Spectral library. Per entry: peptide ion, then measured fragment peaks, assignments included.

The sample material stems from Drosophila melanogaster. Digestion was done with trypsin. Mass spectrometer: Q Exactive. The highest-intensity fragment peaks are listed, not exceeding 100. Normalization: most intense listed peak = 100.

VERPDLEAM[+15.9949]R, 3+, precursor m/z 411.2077
```
1229.701:3.23
1133.541:63.53
1115.523:20.84 = y9-NH3
1069.546:100.00
1051.530:26.81
1003.494:12.22 = y8
940.501:25.73
921.478:6.07
848.407:3.10
840.431:3.39
783.402:8.32 = y7-CH4SO
740.361:3.20
710.376:14.51 = b6
679.061:2.76
635.323:4.15 = y5
597.300:66.16 = b5
596.349:20.81
571.325:7.46
571.295:3.53
566.769:13.13 = y9(2+)
558.767:4.67
534.777:33.96 = y9-CH4SO(2+)
532.271:4.29
525.768:4.34
522.237:16.20 = y4
503.255:4.47
502.753:2.56
499.299:8.88
498.230:17.20 = int ERPD
470.254:9.94
461.743:1.52
458.236:23.49 = y4-CH4SO
440.228:6.08
419.188:24.65
393.192:21.07 = y3
385.217:2.58 = b3
375.057:17.80
369.188:2.52 = int RPD
329.193:34.84 = y3-CH4SO
304.161:40.26
299.657:3.59
298.680:15.45
287.154:2.58
274.863:2.05
269.124:14.64
261.972:44.14
258.156:3.13 = y2-CH4SO
251.113:3.10
250.154:3.29
241.127:2.76
230.292:2.01
229.117:2.95 = b2
220.616:2.27
213.086:3.10
205.941:2.00
201.123:14.61 = a2
200.140:9.61
187.144:4.86
183.113:6.30
175.119:24.16 = y1
173.092:2.92
165.101:2.21
158.092:4.68 = y1-NH3
157.134:2.22
147.113:5.60
136.076:1.66
129.103:2.38
115.087:1.63
112.087:2.26 = imm(R-NH3)
111.781:1.56
108.338:1.60
107.045:1.66
102.055:13.29 = imm(E)
```
Confidence: secure

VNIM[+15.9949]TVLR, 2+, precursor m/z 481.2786
```
874.452:60.79
873.443:20.29
862.482:28.86 = y7
827.438:7.01
809.447:22.78
799.485:34.20
798.473:23.07
781.456:6.77
775.444:11.35
773.452:6.90
759.422:13.28
748.438:60.45 = y6
735.384:6.43
729.430:8.98
685.442:89.26
684.442:48.78 = y6-CH4SO
649.308:4.37
642.289:4.84
635.354:76.86 = y5
623.349:7.47
590.326:5.33
571.354:67.97 = y5-CH4SO
546.334:4.27
544.333:8.34
495.249:3.67
488.320:76.86 = y4
387.269:18.49 = y3
375.225:18.64
374.723:7.60 = y6(2+)
366.219:3.68
365.717:1.97 = y6-H2O(2+)
327.201:6.76 = b3
288.203:6.91 = y2
282.183:5.86
276.130:2.93
271.176:6.27 = y2-NH3
260.193:2.75
256.164:3.74
251.101:19.85
240.133:3.16
232.140:3.18
228.135:7.37
215.140:4.56
214.119:100.00 = b2
213.161:5.07
201.124:6.17
200.140:49.66
197.092:31.13 = b2-NH3
187.144:5.30
187.108:2.52
187.072:3.86
185.165:13.76
185.128:12.92
183.113:3.03
180.102:12.12
175.119:34.18 = y1
169.097:30.32
165.102:11.50
159.076:10.17
158.093:2.95 = y1-NH3
157.134:24.34
147.113:10.77
141.066:2.74
136.076:11.09
130.086:2.98
129.102:13.12
127.087:9.25
120.081:38.38
116.072:2.86
101.071:2.26
100.249:2.43
```
Confidence: secure